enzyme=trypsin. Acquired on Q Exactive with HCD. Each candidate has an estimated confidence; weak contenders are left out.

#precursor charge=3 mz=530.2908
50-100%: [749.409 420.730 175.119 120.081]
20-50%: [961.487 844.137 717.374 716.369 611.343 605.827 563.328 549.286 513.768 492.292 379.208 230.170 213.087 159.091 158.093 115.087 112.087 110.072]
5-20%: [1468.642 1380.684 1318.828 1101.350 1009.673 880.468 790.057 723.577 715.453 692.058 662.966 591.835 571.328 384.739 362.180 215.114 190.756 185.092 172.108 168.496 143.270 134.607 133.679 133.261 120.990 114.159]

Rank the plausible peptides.
#1 [TMT6plex]-GQGRPDWAIFGR [near certain, 99%]

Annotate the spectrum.
175.119: y1 +R
379.208: y3 +FG
492.292: y4 +I
563.328: y5 +A
749.409: y6 +W
961.487: y8 +PD
420.730: b6++
513.768: b7++ +W
549.286: b8++ +A
605.827: b9++ +I
158.093: y1-NH3
215.114: y2-NH3
362.180: y3-NH3
611.343: b4-NH3
185.092: internal PD-CO
213.087: internal PD
112.087: imm. R-NH3
120.081: imm. F
159.091: imm. W
230.170: whole tag

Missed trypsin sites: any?
The peptide contains none.